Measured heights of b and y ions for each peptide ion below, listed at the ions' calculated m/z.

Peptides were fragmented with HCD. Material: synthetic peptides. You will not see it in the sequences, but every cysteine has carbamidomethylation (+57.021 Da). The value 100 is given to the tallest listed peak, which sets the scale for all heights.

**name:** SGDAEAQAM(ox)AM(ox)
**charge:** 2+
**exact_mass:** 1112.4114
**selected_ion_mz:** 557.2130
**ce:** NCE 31
idx	mz	Height [%]	Ion
1	260.088	100	b3
2	237.090	99	y2
3	166.053	60	y1
4	455.163	60	y4
5	384.126	47	y3
6	331.125	40	b4
7	460.167	33	b5
8	145.061	27	b2
9	654.259	22	y6
10	531.205	17	b6
11	583.221	16	y5
12	730.300	14	b8
13	659.263	10	b7
14	877.336	8	b9
15	854.338	6	y8
16	783.301	5	y7

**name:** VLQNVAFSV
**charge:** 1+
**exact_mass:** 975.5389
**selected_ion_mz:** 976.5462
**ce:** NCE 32
idx	mz	Height [%]	Ion
1	455.261	100	b4
2	554.330	69	b5
3	341.218	51	b3
4	625.367	25	b6
5	213.160	23	b2
6	772.435	10	b7
7	205.118	7	y2
8	352.187	6	y3
9	859.467	3	b8
10	522.292	2	y5
11	636.335	2	y6

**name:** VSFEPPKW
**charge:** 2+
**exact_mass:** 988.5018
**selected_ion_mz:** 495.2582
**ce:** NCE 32
idx	mz	Height [%]	Ion
1	527.298	100	y4
2	890.441	20	y7
3	187.108	12	b2
4	430.245	9	y3
5	803.409	9	y6
6	656.340	5	y5
7	333.192	4	y2
8	205.097	3	y1
9	264.152	3	y4^2+
10	334.176	1	b3
11	463.219	1	b4

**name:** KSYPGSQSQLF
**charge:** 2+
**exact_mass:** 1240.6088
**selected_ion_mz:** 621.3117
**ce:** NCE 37
idx	mz	Height [%]	Ion
1	166.086	100	y1
2	963.453	60	b9
3	379.198	57	b3
4	748.362	44	b7
5	279.170	42	y2
6	620.304	27	b6
7	835.394	26	b8
8	533.272	17	b5
9	418.201	13	b8^2+
10	863.426	11	y8
11	216.134	10	b2
12	476.250	8	b4
13	267.140	6	b5^2+
14	1076.537	4	b10
15	310.656	3	b6^2+
16	374.685	3	b7^2+
17	538.772	3	b10^2+

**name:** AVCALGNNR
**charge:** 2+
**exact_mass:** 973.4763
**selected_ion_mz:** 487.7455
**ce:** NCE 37
idx	mz	Height [%]	Ion
1	573.310	100	y5
2	460.226	92	y4
3	804.378	80	y7
4	644.347	71	y6
5	175.119	69	y1
6	171.113	27	b2
7	331.143	18	b3
8	403.205	7	y3
9	289.162	6	y2

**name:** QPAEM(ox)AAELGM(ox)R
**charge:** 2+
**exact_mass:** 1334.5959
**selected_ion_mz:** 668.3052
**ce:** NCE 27
idx	mz	Height [%]	Ion
1	763.377	100	y7
2	692.340	88	y6
3	379.176	76	y3
4	621.302	72	y5
5	492.260	64	y4
6	910.412	45	y8
7	604.276	28	y11^2+
8	1110.492	18	y10
9	455.710	15	y8^2+
10	555.750	12	y10^2+
11	520.231	11	y9^2+
12	175.119	10	y1
13	1039.455	9	y9
14	322.154	6	y2
15	226.119	5	b2
16	297.156	5	b3
17	957.435	3	b9
18	426.198	2	b4
19	573.234	2	b5
20	644.271	2	b6
21	715.308	2	b7
22	844.351	2	b8

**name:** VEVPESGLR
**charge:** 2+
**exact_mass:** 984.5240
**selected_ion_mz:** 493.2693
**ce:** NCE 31
idx	mz	Height [%]	Ion
1	658.352	100	y6
2	229.118	80	b2
3	329.680	33	y6^2+
4	757.420	28	y7
5	432.257	12	y4
6	379.214	6	y7^2+
7	561.299	6	y5
8	886.463	6	y8
9	328.187	5	b3
10	175.119	4	y1
11	641.314	3	b6
12	288.203	1	y2
13	345.224	1	y3

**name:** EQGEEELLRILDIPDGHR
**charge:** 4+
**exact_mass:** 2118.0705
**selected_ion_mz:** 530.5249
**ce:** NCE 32
idx	mz	Height [%]	Ion
1	581.279	100	y5
2	291.143	86	y5^2+
3	369.199	37	y3
4	484.226	32	y4
5	838.460	11	y14^2+
6	175.119	10	y1
7	347.685	10	y6^2+
8	809.390	10	y7
9	709.417	9	y12^2+
10	652.875	8	y11^2+
11	773.939	8	y13^2+
12	258.108	6	b2
13	694.363	6	y6
14	596.333	4	y10^2+
15	185.103	3	y3^2+
16	713.365	3	b12^2+
17	922.474	3	y8
18	1425.722	2	b12

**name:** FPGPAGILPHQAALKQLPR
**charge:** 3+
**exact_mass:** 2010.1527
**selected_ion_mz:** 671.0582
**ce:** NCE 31
idx	mz	Height [%]	Ion
1	629.873	100	y11^2+
2	884.023	93	y17^2+
3	771.467	61	y14^2+
4	896.568	49	y8
5	1258.738	41	y11
6	686.415	39	y12^2+
7	855.512	37	y16^2+
8	806.986	34	y15^2+
9	825.531	34	y7
10	245.128	31	b2
11	513.314	29	y4
12	1024.626	27	y9
13	641.409	24	y5
14	754.493	20	y6
15	494.274	17	b10^2+
16	558.303	17	b11^2+
17	302.150	15	b3
18	581.346	15	y10^2+
19	753.429	15	b8
20	593.822	12	b12^2+
21	742.957	12	y13^2+
22	175.119	10	y1
23	272.172	10	y2
24	932.549	10	y18^2+
25	385.256	8	y3
26	512.817	8	y9^2+
27	640.345	8	b7
28	987.541	8	b10
29	629.341	7	b13^2+
30	1161.685	7	y10
31	448.787	3	y8^2+
32	470.240	3	b5
33	1371.822	3	y12

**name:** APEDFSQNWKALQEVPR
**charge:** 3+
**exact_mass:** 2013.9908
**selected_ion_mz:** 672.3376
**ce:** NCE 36
idx	mz	Height [%]	Ion
1	812.462	100	y7
2	741.425	48	y6
3	940.557	47	y8
4	628.341	36	y5
5	272.172	32	y2
6	371.240	22	y3
7	923.958	21	y15^2+
8	859.436	20	y14^2+
9	500.283	19	y4
10	1126.637	19	y9
11	169.097	17	b2
12	728.389	17	y12^2+
13	1240.680	17	y10
14	801.923	14	y13^2+
15	175.119	8	y1
16	413.167	7	b4
17	470.782	7	y8^2+
18	620.844	7	y10^2+
19	684.873	4	y11^2+
20	889.369	4	b8
21	563.822	3	y9^2+
22	602.275	3	b10^2+
23	1368.738	3	y11
24	560.235	2	b5
25	775.326	2	b7
26	972.484	2	y16^2+
27	1455.770	1	y12

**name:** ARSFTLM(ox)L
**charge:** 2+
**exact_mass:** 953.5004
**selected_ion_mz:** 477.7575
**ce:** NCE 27
idx	mz	Height [%]	Ion
1	676.378	100	b6
2	279.137	31	y2
3	823.413	31	b7
4	563.294	21	b5
5	412.210	15	b7^2+
6	132.102	12	y1
7	338.692	7	b6^2+
8	462.246	4	b4
9	392.221	3	y3